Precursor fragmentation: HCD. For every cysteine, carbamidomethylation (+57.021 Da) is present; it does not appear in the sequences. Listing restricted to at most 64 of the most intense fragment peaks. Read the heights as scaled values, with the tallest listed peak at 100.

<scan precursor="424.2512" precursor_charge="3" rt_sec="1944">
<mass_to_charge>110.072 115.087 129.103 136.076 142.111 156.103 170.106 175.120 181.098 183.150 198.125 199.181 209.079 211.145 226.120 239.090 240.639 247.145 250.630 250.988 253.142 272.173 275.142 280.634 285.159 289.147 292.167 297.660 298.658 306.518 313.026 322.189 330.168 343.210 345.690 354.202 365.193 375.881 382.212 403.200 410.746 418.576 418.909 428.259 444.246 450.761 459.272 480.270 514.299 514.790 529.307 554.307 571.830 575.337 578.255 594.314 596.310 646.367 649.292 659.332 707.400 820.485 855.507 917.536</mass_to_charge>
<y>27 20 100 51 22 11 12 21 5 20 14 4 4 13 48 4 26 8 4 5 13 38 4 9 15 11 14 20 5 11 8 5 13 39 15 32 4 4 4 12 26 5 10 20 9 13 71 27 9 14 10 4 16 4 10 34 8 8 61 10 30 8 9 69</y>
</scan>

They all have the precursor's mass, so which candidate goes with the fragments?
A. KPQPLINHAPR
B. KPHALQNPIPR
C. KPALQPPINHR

A.

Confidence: confident
Marked peaks: immonium H at 110.072, y1 at 175.120, int. PL-CO at 183.150, int. PQ-CO at 198.125, int. PL at 211.145, int. PQ at 226.120, y4++ at 240.639, y2 at 272.173, y5-NH3++ at 289.147, y5++ at 297.660, y8+++ at 306.518, y3 at 343.210, y6-NH3++ at 345.690, y6++ at 354.202, int. INH at 365.193, y7++ at 410.746, precursor-NH3+++ at 418.576, y8-NH3++ at 450.761, y8++ at 459.272, y4 at 480.270, y9-NH3++ at 514.790, y10++ at 571.830, int. PLINH at 575.337, y5 at 594.314, int. PLINHA at 646.367, y6 at 707.400, y7 at 820.485, y8 at 917.536